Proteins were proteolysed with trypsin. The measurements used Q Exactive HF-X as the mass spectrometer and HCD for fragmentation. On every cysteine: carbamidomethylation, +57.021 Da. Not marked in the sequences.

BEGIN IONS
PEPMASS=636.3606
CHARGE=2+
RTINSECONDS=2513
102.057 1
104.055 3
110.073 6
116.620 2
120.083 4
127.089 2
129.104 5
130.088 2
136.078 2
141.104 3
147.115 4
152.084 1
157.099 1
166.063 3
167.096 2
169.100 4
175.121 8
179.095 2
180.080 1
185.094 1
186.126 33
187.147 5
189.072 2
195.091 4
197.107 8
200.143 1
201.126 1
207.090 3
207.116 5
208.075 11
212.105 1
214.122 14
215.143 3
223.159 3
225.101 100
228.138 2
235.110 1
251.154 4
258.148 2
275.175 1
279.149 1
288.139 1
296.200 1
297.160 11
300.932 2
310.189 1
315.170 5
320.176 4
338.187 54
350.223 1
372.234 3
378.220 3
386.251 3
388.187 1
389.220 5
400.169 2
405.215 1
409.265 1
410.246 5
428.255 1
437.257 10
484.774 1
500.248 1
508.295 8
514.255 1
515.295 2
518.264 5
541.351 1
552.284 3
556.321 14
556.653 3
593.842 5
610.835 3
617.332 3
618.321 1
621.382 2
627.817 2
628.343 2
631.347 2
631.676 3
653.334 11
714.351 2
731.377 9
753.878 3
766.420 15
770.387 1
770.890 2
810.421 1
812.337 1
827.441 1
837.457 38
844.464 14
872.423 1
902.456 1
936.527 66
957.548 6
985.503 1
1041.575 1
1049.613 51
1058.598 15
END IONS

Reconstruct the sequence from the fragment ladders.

The uncharged mass of the precursor at m/z 636.3606 (2+) is 1270.707 Da.

Take water plus a proton (19.018) as the start and read the y series from the C-terminus:
y1 147.115: +128.097 = K
y2 275.175: +128.060 = Q
y3 389.220: +114.045 = N
y4 518.264: +129.044 = E
y5 617.332: +99.068 = V
y6 731.377: +114.045 = N
y7 844.464: +113.087 = L/I
y8 957.548: +113.084 = L/I
y9 1058.598: +101.050 = T
Gap between the last y ion and the whole peptide (MH+): 213.12 = a gap that may be G + R, or N + V (this step gives no order)

The b ions, taken from the N-terminus, build up from a proton (1.007):
b2 214.122: +213.115 = a gap that may be G + R, or N + V (this step gives no order)
b3 315.170: +101.048 = T
b4 428.255: +113.085 = L/I

So far the sequence reads [gap 213.115]TLLNVENQK, with masses in place of the unread parts. Read L as L or I.

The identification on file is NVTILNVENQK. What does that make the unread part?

NV accounts for the 213.115 gap (calc. 213.111).
Whole peptide: calculated 1270.688 Da, measured 1270.707.

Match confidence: very strong, 99%
Peak annotations:
y1 +K: 147.12
y2 +Q: 275.18
y3 +N: 389.22
y4 +E: 518.26
y5 +V: 617.33
y6 +N: 731.38
y7 +L: 844.46
y8 +I: 957.55
y9 +T: 1058.60
b2 +NV: 214.12
b3 +T: 315.17
b4 +I: 428.26
y1-H2O: 129.10
y1-NH3: 130.09
y2-NH3: 258.15
y4-H2O: 500.25
y6-NH3: 714.35
y7-NH3: 827.44
y9-NH3: 1041.58
b3-H2O: 297.16
b4-H2O: 410.25
a2: 186.13
imm E: 102.06
Likely interfering peptide: SHIVAITFTER, charge 2, m/z 637.36; its peaks: y1 175.12, b2 225.10, b3 338.19, y3 405.22, b4 437.26, b5 508.30, y4 552.28, b6 621.38, y5 653.33, y6 766.42, y7 837.46, y8 936.53, y9 1049.61